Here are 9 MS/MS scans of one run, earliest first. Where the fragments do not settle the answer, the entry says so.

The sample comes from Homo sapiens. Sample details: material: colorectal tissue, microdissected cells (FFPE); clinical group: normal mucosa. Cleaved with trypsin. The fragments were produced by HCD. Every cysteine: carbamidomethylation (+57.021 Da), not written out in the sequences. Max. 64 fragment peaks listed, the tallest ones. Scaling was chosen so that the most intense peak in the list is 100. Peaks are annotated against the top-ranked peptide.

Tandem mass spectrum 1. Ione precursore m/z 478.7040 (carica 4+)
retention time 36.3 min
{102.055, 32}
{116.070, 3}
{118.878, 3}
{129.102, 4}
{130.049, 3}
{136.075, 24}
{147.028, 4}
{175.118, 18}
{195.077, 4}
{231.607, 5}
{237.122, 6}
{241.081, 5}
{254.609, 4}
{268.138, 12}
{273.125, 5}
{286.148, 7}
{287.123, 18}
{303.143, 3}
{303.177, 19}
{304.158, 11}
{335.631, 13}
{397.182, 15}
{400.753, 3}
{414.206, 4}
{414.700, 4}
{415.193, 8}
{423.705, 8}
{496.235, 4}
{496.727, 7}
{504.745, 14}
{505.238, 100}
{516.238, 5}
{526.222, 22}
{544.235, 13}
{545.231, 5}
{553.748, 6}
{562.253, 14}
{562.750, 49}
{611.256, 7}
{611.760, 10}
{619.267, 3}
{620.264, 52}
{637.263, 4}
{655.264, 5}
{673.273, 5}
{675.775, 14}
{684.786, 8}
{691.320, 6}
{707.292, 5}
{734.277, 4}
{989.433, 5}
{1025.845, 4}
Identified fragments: y1 +R at 175.118, y2 +Q at 303.177, y6(2+) at 423.705, y7(2+) +Y at 505.238, y8(2+) +D at 562.750, y9(2+) +D at 620.264, y10(2+) +E at 684.786, b2 +ER at 286.148, b3 +E at 415.193, b4 +E at 544.235, b5 +E at 673.273, y3-H2O at 414.206, y6-H2O(2+) at 414.700, y7-H2O(2+) at 496.235, y7-NH3(2+) at 496.727, y8-H2O(2+) at 553.748, y9-H2O(2+) at 611.256, y10-H2O(2+) at 675.775, b2-H2O at 268.138, b3-H2O at 397.182, b4-H2O at 526.222, b5-H2O at 655.264, a1 at 102.055, a4 at 516.238, immonium Y at 136.075, y9-H2O(2+)+i at 611.760
Best hit: EREEEDDYRQ[Deamidated]EEQR (prob. 0.75) or EREEEDDYRQEEQ[Deamidated]R (prob. 0.20)
Same sequence; the site is what is uncertain.

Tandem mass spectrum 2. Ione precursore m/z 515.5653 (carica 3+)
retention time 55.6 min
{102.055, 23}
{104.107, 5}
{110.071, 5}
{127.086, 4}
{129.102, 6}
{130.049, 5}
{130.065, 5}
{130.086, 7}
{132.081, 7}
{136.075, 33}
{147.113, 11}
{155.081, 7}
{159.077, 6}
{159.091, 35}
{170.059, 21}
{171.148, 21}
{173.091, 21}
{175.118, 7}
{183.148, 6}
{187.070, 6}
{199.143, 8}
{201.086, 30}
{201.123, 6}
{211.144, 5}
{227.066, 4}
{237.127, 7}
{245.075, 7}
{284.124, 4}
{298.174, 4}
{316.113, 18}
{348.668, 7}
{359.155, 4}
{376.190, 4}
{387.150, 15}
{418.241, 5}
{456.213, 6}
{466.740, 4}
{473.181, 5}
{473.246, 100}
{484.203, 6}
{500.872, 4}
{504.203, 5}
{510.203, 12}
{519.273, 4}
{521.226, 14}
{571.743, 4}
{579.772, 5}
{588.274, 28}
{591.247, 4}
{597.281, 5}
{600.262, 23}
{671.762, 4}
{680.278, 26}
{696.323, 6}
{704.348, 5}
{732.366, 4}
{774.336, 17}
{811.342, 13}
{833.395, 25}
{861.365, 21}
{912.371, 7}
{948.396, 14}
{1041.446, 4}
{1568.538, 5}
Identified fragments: y1 +R at 175.118, y3 +NS at 376.190, y4 +P at 473.246, y4(2+) at 237.127, y5 +D at 588.274, y7 +GE at 774.336, y8 +S at 861.365, y9 +S at 948.396, y11(2+) +PL at 579.772, b2 +AE at 201.086, b3 +D at 316.113, b4 +A at 387.150, b5 +P at 484.203, b6 +L at 597.281, y4-NH3 at 456.213, a2 at 173.091, a4 at 359.155, int. DA-CO at 159.077, int. PL-CO at 183.148, int. DA at 187.070, int. LS at 201.123, int. PL at 211.144, int. ED-H2O at 227.066, int. ED at 245.075, int. DAP at 284.124, int. PLS at 298.174, immonium E at 102.055
Best hit: AEDAPLSSGEDPNSR (prob. 0.99)
Mods: none | Molecular formula: C61H97N19O28

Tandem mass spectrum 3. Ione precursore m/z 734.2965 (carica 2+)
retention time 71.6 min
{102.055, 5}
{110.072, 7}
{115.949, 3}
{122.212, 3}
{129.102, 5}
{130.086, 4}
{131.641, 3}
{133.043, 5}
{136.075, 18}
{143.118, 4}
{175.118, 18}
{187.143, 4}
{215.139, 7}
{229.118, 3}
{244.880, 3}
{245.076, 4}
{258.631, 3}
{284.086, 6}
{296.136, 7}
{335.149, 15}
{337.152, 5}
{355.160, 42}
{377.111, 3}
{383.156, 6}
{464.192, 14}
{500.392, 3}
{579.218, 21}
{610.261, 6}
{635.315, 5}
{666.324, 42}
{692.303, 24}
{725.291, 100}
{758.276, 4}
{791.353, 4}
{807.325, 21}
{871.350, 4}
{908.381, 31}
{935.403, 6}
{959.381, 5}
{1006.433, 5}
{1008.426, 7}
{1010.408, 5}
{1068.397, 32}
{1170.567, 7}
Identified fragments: y1 +R at 175.118, y2 +C at 335.149, y3 +E at 464.192, y4 +D at 579.218, y5 +L at 692.303, y6 +D at 807.325, y7 +T at 908.381, y8 +C at 1068.397, b3-NH3 at 284.086, b4-NH3 at 383.156, b7-H2O at 758.276, b8-H2O at 871.350, precursor-H2O(2+) at 725.291, int. DL at 229.118, int. DE at 245.076, int. CTD at 377.111, immonium E at 102.055, immonium C(cam) at 133.043
Best hit: QN[Deamidated]GVCTDLDECR (prob. 0.99)
Mods: deamidation on N2 | Molecular formula: C55H90N18O25S2

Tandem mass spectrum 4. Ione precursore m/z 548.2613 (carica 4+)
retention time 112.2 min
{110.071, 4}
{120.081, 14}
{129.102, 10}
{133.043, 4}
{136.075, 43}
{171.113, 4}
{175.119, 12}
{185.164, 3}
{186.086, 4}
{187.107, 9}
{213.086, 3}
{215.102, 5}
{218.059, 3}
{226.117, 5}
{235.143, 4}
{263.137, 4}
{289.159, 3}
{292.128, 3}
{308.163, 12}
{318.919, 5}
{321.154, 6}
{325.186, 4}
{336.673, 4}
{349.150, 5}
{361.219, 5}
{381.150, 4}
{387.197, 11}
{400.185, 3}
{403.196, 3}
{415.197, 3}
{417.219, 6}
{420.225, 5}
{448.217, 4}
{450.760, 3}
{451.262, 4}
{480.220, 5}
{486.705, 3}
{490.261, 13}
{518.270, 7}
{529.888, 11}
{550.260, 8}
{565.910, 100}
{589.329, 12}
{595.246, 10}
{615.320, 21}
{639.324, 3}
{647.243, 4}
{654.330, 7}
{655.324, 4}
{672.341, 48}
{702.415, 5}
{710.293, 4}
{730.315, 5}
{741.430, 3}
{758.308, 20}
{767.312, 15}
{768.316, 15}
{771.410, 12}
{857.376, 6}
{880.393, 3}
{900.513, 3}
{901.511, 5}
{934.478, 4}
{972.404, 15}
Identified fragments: y1 +R at 175.119, y2 +N at 289.159, y3 +Q at 417.219, y4 +T at 518.270, y5 +P at 615.320, y5(2+) at 308.163, y6 +G at 672.341, y6(2+) at 336.673, y7 +V at 771.410, y8 +Y at 934.478, b3 +NEH at 381.150, b4 +V at 480.220, b5 +D at 595.246, b6 +Y at 758.308, b7 +V at 857.376, b8 +D at 972.404, b8(2+) at 486.705, y6-H2O at 654.330, a6 at 730.315, int. GGA at 186.086, int. VD-CO at 187.107, int. VD at 215.102, int. YV-CO at 235.143, int. YV at 263.137, int. GAY at 292.128, int. GGAY at 349.150, immonium H at 110.071, immonium Y at 136.075
Best hit: NEHVDYVDVGGAYVGPTQNR (prob. 0.99)
Mods: none | Molecular formula: C94H140N28O33

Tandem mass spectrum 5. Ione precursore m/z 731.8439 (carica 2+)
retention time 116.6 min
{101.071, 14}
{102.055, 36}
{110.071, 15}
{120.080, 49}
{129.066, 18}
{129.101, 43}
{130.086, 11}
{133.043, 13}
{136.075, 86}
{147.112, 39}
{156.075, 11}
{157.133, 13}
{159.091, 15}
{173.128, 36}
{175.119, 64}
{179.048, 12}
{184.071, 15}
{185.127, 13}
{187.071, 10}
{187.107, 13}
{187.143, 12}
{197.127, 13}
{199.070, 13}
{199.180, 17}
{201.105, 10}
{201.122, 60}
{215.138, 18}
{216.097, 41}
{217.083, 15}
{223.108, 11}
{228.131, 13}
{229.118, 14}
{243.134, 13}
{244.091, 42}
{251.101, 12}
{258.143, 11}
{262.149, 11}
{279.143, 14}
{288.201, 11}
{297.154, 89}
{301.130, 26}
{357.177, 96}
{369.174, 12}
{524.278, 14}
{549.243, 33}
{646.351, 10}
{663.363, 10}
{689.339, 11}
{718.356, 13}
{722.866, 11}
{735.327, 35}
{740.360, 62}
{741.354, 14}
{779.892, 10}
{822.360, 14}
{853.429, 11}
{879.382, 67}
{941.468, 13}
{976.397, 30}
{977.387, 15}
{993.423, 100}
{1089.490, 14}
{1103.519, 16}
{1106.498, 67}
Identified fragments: y1 +K at 147.112, y5 at 549.243, y6 +W at 735.327, y7 +S at 822.360, y8 +G at 879.382, y9 +N at 993.423, y10 +L at 1106.498, b2 +[Acetyl]-NS at 244.091, b3 +L at 357.177, y1-H2O at 129.101, y1-NH3 at 130.086, y2-H2O at 258.143, y9-NH3 at 976.397, y10-NH3 at 1089.490, a1 at 129.066, a2 at 216.097, immonium E at 102.055, immonium W at 159.091
Best hit: [Acetyl]-NSLLNGSWGSEEK (prob. 0.99)
Mods: acetylation on the N-terminus | Molecular formula: C62H95N17O24

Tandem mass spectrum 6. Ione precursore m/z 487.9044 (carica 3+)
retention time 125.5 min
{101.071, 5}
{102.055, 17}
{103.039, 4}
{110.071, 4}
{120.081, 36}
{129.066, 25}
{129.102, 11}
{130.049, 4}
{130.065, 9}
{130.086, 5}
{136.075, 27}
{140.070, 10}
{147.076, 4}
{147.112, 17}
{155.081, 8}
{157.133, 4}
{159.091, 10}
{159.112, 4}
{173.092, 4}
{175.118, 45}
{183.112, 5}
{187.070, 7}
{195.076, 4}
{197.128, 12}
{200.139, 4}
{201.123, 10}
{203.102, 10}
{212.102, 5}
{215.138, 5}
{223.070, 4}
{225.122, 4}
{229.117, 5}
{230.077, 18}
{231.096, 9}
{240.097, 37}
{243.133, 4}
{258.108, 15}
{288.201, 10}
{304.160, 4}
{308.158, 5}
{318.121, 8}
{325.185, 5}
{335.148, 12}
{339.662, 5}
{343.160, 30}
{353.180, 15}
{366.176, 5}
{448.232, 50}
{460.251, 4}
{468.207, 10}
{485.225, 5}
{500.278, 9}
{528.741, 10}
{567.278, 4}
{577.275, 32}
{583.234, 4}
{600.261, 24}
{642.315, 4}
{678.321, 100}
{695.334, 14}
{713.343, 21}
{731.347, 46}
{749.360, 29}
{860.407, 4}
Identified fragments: y1 +R at 175.118, y2 +C at 335.148, y3 +L at 448.232, y4 +E at 577.275, y5 +T at 678.321, y5(2+) at 339.662, y6 +A at 749.360, b2 +EQ at 258.108, b5 +IDN at 600.261, b6 +L at 713.343, y2-NH3 at 318.121, y6-H2O at 731.347, y6-H2O(2+) at 366.176, b2-H2O at 240.097, b3-H2O at 353.180, b4-H2O at 468.207, b5-NH3 at 583.234, b6-H2O at 695.334, a1 at 102.055, int. AT-H2O at 155.081, int. AT at 173.092, int. ID-CO at 201.123, int. TE-CO at 203.102, int. EL-CO at 215.138, int. EL-H2O at 225.122, int. ID at 229.117, int. DN at 230.077, int. TE at 231.096, int. EL at 243.133, int. IDN at 343.160, immonium Q at 101.071
Best hit: EQIDNLATELCR (prob. 0.99)
Mods: only the fixed ones | Molecular formula: C59H100N18O23S

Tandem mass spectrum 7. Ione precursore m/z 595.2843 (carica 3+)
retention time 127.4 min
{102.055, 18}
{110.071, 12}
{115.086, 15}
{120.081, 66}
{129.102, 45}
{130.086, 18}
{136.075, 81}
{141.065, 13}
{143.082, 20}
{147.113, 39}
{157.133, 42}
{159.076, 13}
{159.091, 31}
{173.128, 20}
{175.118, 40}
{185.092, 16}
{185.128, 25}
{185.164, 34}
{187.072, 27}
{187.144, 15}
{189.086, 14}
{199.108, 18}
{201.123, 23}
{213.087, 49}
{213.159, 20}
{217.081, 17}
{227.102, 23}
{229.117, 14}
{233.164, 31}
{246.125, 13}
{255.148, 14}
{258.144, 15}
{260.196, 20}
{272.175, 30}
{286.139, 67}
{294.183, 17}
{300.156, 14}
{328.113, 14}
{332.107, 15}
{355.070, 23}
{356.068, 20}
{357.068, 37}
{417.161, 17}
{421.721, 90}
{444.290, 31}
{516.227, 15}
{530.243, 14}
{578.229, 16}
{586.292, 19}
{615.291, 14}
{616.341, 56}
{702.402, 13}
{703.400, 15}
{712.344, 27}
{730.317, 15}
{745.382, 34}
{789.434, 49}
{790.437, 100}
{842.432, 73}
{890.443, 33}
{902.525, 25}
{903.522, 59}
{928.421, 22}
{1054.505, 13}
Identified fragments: y1 +R at 175.118, y4 +LGV at 444.290, y6 +GD at 616.341, y7 +E at 745.382, y8 +P at 842.432, y8(2+) at 421.721, y10 +PD at 1054.505, b2 +AL at 185.128, b3 +D at 300.156, b5 +SE at 516.227, b6 +V at 615.291, b7 +D at 730.317, a2 at 157.133, int. GDL at 286.139, int. DPD at 328.113, int. DSE at 332.107, immonium E at 102.055
Best hit: ALDSEVDPDPEGDLGVR (prob. 0.99)
Mods: none | Molecular formula: C74H118N20O31

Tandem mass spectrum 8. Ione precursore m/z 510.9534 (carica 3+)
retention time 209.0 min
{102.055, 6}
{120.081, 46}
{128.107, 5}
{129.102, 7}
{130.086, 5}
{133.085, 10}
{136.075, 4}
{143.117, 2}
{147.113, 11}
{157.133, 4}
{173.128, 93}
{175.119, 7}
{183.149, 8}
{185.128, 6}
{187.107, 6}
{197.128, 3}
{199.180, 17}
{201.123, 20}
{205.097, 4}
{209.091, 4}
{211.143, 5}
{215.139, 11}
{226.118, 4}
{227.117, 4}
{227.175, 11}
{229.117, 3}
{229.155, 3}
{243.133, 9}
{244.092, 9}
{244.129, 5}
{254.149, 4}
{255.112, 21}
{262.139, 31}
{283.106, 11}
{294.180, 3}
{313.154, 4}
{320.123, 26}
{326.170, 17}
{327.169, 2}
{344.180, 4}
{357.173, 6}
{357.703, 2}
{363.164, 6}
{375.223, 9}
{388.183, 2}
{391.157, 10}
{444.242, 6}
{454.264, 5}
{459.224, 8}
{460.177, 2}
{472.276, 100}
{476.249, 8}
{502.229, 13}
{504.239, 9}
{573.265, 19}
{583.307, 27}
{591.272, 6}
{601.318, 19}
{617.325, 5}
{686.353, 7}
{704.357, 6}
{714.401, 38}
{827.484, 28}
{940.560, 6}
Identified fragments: y1 +K at 147.113, y2 +D at 262.139, y3 +L at 375.223, y4 +P at 472.276, y5 +E at 601.318, y6 +I at 714.401, y6(2+) at 357.703, y7 +L at 827.484, y8 +L at 940.560, y12(3+) at 444.242, b2 +SI at 201.123, b6 at 591.272, b7 +L at 704.357, y1-H2O at 129.102, y1-NH3 at 130.086, y2-H2O at 244.129, y4-H2O at 454.264, y5-H2O at 583.307, b5-H2O at 502.229, b6-H2O at 573.265, b7-H2O at 686.353, a2 at 173.128, int. AL-CO at 157.133, int. PL-CO at 183.149, int. AL at 185.128, int. LL-CO at 199.180, int. FG at 205.097, int. PL at 211.143, int. IE-CO at 215.139, int. LL at 227.175, int. LD at 229.117, int. IE at 243.133, int. GDA at 244.092, int. FGD at 320.123, int. PLD at 326.170, int. GDAL at 357.173, int. FGDA at 391.157, immonium E at 102.055, immonium F at 120.081
Best hit: SIFGDALLIEPLDK (prob. 0.99)
Mods: none | Molecular formula: C71H115N15O22

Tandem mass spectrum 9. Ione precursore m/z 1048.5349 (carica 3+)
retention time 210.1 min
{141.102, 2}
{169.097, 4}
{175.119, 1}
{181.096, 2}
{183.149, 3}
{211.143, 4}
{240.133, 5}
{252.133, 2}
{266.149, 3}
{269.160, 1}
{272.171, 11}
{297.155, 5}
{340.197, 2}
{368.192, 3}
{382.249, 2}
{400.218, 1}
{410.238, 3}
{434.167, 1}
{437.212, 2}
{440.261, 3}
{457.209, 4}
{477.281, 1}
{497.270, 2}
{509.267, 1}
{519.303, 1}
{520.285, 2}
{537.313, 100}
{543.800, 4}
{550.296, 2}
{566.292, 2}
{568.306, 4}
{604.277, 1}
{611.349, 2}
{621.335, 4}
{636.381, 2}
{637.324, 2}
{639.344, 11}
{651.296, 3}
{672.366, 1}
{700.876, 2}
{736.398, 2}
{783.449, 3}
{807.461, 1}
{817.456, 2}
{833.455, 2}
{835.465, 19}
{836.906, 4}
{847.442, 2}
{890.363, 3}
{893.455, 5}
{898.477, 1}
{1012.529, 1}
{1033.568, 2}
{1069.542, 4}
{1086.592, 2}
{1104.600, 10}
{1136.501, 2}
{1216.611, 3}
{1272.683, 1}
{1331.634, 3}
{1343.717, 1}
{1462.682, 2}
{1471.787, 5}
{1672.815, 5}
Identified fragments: y1 +R at 175.119, y2 +P at 272.171, y4 +PA at 440.261, y5 +P at 537.313, y5(2+) at 269.160, y6 +V at 636.381, y7 +F at 783.449, y8 +D at 898.477, y10 +GN at 1069.542, y11 +F at 1216.611, y12 +D at 1331.634, y13 +M at 1462.682, y15 +PL at 1672.815, y15(2+) at 836.906, b2 +PA at 169.097, b3 +A at 240.133, b4 +G at 297.155, b5 +L at 410.238, b6 +S at 497.270, b7 +A at 568.306, b8 +A at 639.344, b9 +P at 736.398, b10 +V at 835.465, b12 +PT at 1033.568, b13 +A at 1104.600, b15 +PA at 1272.683, b16 +A at 1343.717, b18 +GA at 1471.787, y5-NH3 at 520.285, b7-H2O at 550.296, b8-H2O at 621.335, b10-H2O at 817.456, b13-H2O at 1086.592, a2 at 141.102, a8 at 611.349, int. PL-CO at 183.149, int. PL at 211.143, int. PPA at 266.149, int. PAAGA at 368.192, int. DFGN at 434.167, int. PLMD at 457.209, int. PTAPAA at 509.267, int. PLMDF at 604.277
Best hit: PAAGLSAAPVPTAPAAGAPLMDFGNDFVPPAPR (prob. 0.99)
Mods: none | Molecular formula: C143H219N37O41S